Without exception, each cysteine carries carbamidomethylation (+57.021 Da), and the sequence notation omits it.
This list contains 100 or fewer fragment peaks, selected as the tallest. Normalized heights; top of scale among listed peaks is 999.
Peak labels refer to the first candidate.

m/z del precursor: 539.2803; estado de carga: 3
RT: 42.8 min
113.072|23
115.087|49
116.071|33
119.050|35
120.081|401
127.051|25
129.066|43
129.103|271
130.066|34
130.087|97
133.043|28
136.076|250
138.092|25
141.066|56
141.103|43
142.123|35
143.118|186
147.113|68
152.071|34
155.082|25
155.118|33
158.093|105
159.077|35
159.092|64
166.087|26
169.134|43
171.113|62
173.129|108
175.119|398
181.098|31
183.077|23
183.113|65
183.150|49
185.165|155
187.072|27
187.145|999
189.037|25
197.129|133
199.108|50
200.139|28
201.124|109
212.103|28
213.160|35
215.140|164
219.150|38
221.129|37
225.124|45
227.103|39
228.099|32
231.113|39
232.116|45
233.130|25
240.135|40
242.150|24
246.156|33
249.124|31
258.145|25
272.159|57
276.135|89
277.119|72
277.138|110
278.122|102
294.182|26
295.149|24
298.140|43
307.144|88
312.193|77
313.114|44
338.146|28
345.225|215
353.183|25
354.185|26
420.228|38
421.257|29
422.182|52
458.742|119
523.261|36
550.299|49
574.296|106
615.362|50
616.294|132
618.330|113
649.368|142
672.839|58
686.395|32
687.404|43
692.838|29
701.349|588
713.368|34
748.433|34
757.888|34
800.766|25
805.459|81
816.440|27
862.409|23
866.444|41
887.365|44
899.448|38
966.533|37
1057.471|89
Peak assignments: 175.119 (y1); 246.156 (y2); 345.225 (y3); 574.296 (y6); 458.742 (y8²⁺); 523.261 (y9²⁺); 616.294 (y11²⁺); 672.839 (y12²⁺); 701.349 (y13²⁺); 757.888 (y14²⁺); 215.140 (b2); 272.159 (b3); 158.093 (y1-NH3); 713.368 (y7-NH3); 899.448 (y8-NH3); 692.838 (y13-NH3²⁺); 197.129 (b2-H2O); 187.145 (a2); 143.118 (int. LG-CO); 159.077 (int. GE-CO); 171.113 (int. LG); 187.072 (int. GE); 159.092 (immonium W)
What it could be:
#1 TLGLGEEWRGGDVAR	0.99
Mods: none
Formula: C69H110N22O23
Theoretical neutral mass: 1614.8114 Da
Precursor error: +4.7 ppm
Cleavages seen: 10 of 14
Protein match: Multifunctional procollagen lysine hydroxylase and glycosyltransferase LH3 (PLOD3, O60568)
Neutral mass: 1614.819 Da
Residues whose order the peaks leave open: G5-E6, W8-R9, G10-D12

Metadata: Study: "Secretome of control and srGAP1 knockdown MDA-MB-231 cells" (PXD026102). The sample was sourced from Homo sapiens. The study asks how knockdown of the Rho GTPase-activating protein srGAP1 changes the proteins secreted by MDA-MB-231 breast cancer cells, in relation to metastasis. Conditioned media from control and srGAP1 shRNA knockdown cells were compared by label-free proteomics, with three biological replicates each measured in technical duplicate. Sample conditions: strain: MDA-MB-231; material: conditioned medium (secretome); health: breast cancer; time: 48 h conditioning. Proteins were digested with trypsin. Instrument = Q Exactive HF.